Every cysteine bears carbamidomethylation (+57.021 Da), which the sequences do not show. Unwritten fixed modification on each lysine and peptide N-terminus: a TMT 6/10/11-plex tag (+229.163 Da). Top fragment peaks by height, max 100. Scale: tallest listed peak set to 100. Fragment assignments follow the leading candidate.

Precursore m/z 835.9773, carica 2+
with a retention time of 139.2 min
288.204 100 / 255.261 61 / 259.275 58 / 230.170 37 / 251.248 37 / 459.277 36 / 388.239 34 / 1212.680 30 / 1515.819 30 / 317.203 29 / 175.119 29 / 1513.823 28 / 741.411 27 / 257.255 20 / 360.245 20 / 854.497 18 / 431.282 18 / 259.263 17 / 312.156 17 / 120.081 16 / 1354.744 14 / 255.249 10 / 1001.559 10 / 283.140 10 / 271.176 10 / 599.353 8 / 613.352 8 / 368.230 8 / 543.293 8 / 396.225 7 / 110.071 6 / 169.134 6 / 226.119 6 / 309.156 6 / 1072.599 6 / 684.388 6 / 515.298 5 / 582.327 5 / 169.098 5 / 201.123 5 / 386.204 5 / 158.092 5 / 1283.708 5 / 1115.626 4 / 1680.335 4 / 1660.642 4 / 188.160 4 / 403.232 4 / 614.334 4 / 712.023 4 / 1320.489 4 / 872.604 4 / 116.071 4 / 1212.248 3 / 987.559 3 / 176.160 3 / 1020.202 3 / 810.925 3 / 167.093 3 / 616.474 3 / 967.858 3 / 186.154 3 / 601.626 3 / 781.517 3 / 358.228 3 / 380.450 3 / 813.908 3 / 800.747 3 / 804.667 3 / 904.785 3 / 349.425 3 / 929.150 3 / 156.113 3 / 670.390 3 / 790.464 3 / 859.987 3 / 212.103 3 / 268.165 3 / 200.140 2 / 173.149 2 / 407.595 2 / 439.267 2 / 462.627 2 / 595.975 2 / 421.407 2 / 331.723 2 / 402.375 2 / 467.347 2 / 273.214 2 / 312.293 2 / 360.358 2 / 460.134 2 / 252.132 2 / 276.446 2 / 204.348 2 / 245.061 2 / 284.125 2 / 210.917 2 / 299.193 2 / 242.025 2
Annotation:
175.12 → y1 +R
288.20 → y2 +L
403.23 → y3 +D
599.35 → y5 +PV
670.39 → y6 +A
987.56 → y9 +GLF
1115.63 → y11 +GA
1212.68 → y12 +P
1283.71 → y13 +A
1354.74 → y14 +A
317.20 → b1 +S
388.24 → b2 +A
459.28 → b3 +A
613.35 → b5 +PG
684.39 → b6 +A
741.41 → b7 +G
854.50 → b8 +L
1001.56 → b9 +F
1072.60 → b10 +A
158.09 → y1-NH3
271.18 → y2-NH3
386.20 → y3-NH3
582.33 → y5-NH3
360.25 → a2
431.28 → a3
169.10 → internal AP
226.12 → internal APG
268.17 → internal APV
283.14 → internal PGAG
312.16 → internal PVD
396.23 → internal PGAGL
543.29 → internal PGAGLF
120.08 → F immonium
230.17 → tag ion
Rank 1: SAAPGAGLFAPVDLR (0.99)
Mods: only the fixed ones | Molecular formula: C73[13C]4H124N19[15N]O21 | Calculated monoisotopic mass: 1669.9354 Da | Mass error: +2.8 ppm | Intensity explained: 55% | Backbone bonds with an ion: 13 of 14 | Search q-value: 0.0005 | From protein: Calponin-homology (CH) domain-containing protein (MGAL_10B092334B, A0A8B6CEG0) | Species: Mytilus galloprovincialis | Precursor neutral mass: 1669.940 Da | Order not fixed by the main ion series: P11-V12

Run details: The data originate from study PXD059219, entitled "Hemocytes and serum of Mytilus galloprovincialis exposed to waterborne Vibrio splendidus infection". This sample is of Mytilus galloprovincialis origin. Sample conditions: run type: fraction series; material: hemocytes; tmt mix: 5 control and 5 Vibrio splendidus infected pools; fraction: high pH fraction 6. Protein cleavage by trypsin. Acquisition instrument: LTQ Orbitrap Elite.